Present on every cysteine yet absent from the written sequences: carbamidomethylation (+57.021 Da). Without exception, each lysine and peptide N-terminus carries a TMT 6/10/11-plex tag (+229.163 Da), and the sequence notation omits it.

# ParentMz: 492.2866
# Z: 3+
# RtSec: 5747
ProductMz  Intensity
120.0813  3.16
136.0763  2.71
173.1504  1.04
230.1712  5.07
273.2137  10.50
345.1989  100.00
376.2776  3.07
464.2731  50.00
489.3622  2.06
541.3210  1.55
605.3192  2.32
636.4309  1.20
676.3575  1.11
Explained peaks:
  376.2776 y1 +K
  489.3622 y2 +I
  636.4309 y3 +F
  605.3192 b3 +LM[Oxidation]D
  676.3575 b4 +A
  541.3210 b3-CH4SO
  120.0813 F immonium
  136.0763 Y immonium
  230.1712 intact tag
Best match: LM[Oxidation]DAYFIK, probability 90%
PTMs: oxidation on M2
Monoisotopic mass: 1473.8307 Da
Error: +4.9 ppm
Intensity explained: 12%
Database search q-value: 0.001
Protein: Glutamine--tRNA ligase (glnS, B8G0E0)
Position in protein: 411-418
Species: Desulfitobacterium hafniense
Measured neutral mass: 1473.838 Da
Residues whose order the peaks leave open: L1-D3

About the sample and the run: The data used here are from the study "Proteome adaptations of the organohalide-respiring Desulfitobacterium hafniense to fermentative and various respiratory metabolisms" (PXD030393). The sample is from Desulfitobacterium hafniense DCB-2. Sample conditions: strain: DCB-2; material: cells; extract: OFF-Gel peptide fraction; fraction: 06. Proteins were digested with trypsin. The instrument was Orbitrap Fusion Lumos, and the fragmentation method was HCD.